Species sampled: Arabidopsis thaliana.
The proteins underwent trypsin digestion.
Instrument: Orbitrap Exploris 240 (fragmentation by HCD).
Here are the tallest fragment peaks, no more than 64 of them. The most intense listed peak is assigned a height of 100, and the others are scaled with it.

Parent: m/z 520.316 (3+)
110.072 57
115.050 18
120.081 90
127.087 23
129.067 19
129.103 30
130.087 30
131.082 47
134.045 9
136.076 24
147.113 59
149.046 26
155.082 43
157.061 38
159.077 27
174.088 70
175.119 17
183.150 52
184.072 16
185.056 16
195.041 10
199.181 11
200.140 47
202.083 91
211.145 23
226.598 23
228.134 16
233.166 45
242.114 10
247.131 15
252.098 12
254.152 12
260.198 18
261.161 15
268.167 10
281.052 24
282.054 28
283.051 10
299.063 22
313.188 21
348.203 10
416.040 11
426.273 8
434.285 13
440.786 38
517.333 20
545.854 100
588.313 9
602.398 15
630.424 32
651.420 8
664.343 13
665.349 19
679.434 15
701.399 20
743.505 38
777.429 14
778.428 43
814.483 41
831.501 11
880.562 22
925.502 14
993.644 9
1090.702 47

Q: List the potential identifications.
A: NSGPLPLHLLGSLIK (prob. 99%)

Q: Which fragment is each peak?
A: 545.854 y10^2+ | 202.083 b2 | 174.088 a2 | 147.113 y1 | 110.072 imm. H | 1090.702 y10 | 440.786 y8^2+ | 743.505 y7 | 630.424 y6 | 130.087 y1-NH3 | 129.103 y1-H2O | 880.562 y8 | 517.333 y5 | 260.198 y2 | 184.072 b2-H2O | 185.056 b2-NH3 | 679.434 y13^2+ | 602.398 y11^2+ | 434.285 y12^3+ | 242.114 int(SGP) | 268.167 int(GPL) | 348.203 int(PLH) | 993.644 y9